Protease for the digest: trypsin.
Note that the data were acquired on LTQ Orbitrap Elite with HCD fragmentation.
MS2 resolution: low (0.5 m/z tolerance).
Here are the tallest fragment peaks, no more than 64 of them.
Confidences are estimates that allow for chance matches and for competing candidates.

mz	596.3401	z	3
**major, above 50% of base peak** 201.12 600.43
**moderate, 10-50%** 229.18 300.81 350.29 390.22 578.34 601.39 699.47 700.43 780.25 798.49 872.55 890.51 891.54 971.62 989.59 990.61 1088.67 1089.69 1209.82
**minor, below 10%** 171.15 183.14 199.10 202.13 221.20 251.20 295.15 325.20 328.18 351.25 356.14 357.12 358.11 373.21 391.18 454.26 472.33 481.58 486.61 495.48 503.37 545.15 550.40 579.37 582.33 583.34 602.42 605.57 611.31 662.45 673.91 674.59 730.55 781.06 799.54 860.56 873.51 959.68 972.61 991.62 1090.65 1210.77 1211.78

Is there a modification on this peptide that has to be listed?
No modifications to list.

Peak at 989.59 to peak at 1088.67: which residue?
The interval measures 99.08 and matches valine (V), residue mass 99.07.

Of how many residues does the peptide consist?
17 residues.

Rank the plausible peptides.
DIVLHPGASVVVPINEK
Assignment confidence: 99%

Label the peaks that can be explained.
- 390.22: y3
- 503.37: y4
- 600.43: y5
- 300.81: y5^2
- 699.47: y6
- 350.29: y6^2
- 798.49: y7
- 1209.82: y12
- 605.57: y12^2
- 673.91: y13^2
- 730.55: y14^2
- 780.25: y15^2
- 229.18: b2
- 328.18: b3
- 578.34: b5
- 890.51: b9
- 989.59: b10
- 495.48: b10^2
- 1088.67: b11
- 373.21: y3-17
- 582.33: y5-18
- 583.34: y5-17
- 872.55: b9-18
- 971.62: b10-18
- 201.12: a2
- 550.40: a5
- 391.18: y3 isotope
- 579.37: b5 isotope
- 601.39: y5 isotope
- 700.43: y6 isotope
- 799.54: y7 isotope
- 891.54: b9 isotope
- 972.61: b10-18 isotope
- 990.61: b10 isotope
- 1089.69: b11 isotope
- 1210.77: y12 isotope

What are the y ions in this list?
y3, y4, y5, y6, y7, y12, y13, y14 and y15.

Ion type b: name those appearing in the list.
b2, b3, b5, b9, b10 and b11.

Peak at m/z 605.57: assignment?
m/z 605.57 is labelled y12^2, which refers to the last 12 residues (PGASVVVPINEK), charge 2+.